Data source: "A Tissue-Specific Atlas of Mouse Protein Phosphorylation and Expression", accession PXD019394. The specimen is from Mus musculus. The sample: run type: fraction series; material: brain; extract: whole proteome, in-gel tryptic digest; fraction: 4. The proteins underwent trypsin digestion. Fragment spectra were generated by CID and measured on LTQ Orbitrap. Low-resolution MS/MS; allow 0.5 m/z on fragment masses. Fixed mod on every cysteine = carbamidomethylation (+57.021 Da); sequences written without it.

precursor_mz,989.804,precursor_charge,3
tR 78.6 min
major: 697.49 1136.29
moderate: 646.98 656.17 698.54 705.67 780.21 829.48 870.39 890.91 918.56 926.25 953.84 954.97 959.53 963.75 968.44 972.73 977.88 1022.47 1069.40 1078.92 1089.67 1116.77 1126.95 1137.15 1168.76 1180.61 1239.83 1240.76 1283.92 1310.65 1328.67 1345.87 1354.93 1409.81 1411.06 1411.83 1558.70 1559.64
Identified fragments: y(20)++ (1136.29); b(6) (697.49); b(12)++ (656.17); y(13) (1558.70); y(13)++ (780.21); b(25)++ (1411.06); b(13) (1409.81); y(13) iso1 (1559.64); y(8) (918.56); b(13)++ (705.67); b(12) or y(11)-H2O (1310.65); y(11) (1328.67); b(6) iso1 (698.54); b(24)++ (1354.93); y(14)++ (829.48); b(11) (1239.83); b(19)++ (1089.67); b(24)-H2O++ (1345.87)
Best match: HFADLLPGFLQAVN(+0.98)DSCYQNDDSVLK (0.80); or something else (0.20)
Precursor neutral mass: 2966.390 Da